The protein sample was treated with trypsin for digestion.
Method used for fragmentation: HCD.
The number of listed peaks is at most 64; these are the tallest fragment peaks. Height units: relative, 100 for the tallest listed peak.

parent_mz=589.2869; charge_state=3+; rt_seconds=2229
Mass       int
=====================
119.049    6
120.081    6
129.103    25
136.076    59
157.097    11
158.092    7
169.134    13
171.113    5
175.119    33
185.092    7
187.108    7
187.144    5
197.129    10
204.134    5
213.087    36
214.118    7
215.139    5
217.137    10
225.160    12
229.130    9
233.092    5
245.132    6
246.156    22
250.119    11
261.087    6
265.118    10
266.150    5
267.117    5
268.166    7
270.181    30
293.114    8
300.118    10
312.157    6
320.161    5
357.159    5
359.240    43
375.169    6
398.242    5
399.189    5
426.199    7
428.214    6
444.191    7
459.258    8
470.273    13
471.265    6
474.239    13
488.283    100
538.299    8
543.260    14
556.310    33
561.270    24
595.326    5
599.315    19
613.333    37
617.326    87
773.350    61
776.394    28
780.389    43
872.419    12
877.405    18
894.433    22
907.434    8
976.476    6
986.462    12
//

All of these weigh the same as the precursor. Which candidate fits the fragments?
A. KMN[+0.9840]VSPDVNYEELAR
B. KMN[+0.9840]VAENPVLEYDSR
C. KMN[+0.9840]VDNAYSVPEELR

Candidate A: KMN[+0.9840]VSPDVNYEELAR.

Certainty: 99%
Annotated peaks: 136.08 (immonium Y), 157.10 (int(SP-CO)), 158.09 (y1-NH3), 175.12 (y1), 185.09 (int(SP)), 187.11 (int(VS)), 213.09 (int(PD)), 214.12 (int(VN)), 229.13 (y2-NH3), 246.16 (y2), 265.12 (int(YE-CO)), 293.11 (int(YE)), 300.12 (int(SPD)), 312.16 (int(PDV)), 357.16 (b3-H2O), 359.24 (y3), 375.17 (b3), 399.19 (int(N[+0.9840]VSP)), 426.20 (int(PDVN)), 470.27 (y4-H2O), 474.24 (b4), 488.28 (y4), 543.26 (b5-H2O), 561.27 (b5), 599.32 (y5-H2O), 617.33 (y5), 773.35 (b7), 780.39 (y6), 872.42 (b8), 877.41 (y7-NH3), 894.43 (y7), 976.48 (y8-NH3), 986.46 (b9)